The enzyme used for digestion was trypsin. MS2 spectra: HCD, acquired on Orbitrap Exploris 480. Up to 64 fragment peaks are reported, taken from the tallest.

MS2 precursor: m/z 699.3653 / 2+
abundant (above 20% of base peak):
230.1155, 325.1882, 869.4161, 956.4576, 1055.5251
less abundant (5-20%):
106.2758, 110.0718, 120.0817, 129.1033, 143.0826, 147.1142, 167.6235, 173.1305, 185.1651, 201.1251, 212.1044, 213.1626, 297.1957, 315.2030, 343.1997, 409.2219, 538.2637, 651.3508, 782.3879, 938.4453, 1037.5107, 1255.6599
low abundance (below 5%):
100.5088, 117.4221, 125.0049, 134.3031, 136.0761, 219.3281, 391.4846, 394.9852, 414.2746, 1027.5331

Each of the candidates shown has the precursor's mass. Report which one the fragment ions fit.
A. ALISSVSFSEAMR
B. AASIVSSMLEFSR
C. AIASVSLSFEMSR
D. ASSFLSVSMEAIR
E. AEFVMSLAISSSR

Pick B, AASIVSSMLEFSR.

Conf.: 99%
Peak labels: imm(F) at 120.0817 | b_2 at 143.0826 | int(SI-28) at 173.1305 | int(IV-28) at 185.1651 | int(SI) at 201.1251 | b_3-18 at 212.1044 | int(IV) at 213.1626 | b_3 at 230.1155 | a_4 at 315.2030 | b_4-18 at 325.1882 | b_4 at 343.1997 | y_3 at 409.2219 | y_4 at 538.2637 | y_5 at 651.3508 | y_6 at 782.3879 | y_7 at 869.4161 | y_8-18 at 938.4453 | y_8 at 956.4576 | y_9-18 at 1037.5107 | y_9 at 1055.5251